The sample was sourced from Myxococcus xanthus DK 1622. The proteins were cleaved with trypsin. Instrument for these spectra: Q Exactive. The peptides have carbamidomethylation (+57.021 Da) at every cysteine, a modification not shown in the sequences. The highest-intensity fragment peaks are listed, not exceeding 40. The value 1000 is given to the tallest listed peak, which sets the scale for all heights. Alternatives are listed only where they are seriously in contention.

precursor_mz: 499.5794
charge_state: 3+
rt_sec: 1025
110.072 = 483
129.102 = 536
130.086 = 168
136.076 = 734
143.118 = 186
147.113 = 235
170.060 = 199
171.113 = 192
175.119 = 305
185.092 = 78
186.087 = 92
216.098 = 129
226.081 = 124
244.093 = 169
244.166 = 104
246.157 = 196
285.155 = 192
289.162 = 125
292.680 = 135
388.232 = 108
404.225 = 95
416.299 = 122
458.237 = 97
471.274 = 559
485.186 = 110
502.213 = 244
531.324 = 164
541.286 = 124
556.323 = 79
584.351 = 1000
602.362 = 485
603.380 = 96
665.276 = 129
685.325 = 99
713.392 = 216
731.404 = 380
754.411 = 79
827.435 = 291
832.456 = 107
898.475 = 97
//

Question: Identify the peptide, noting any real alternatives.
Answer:
  KEEDYTEADRLK (confidence 99%)

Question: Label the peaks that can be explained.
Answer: 129.10 = y1-H2O, 130.09 = y1-NH3, 136.08 = imm. Y, 147.11 = y1, 185.09 = b3-H2O^2+, 292.68 = y5-H2O^2+, 416.30 = y3, 485.19 = b4-NH3, 502.21 = b4, 531.32 = y4, 584.35 = y5-H2O, 602.36 = y5, 665.28 = b5, 713.39 = y6-H2O, 731.40 = y6, 832.46 = y7
Apparently also in the isolation window: VANEPVVGGR, 2+, precursor 499.27. Ions: 171.11 = b2, 175.12 = y1, 285.16 = b3, 289.16 = y3, 388.23 = y4, 827.44 = y8, 898.48 = y9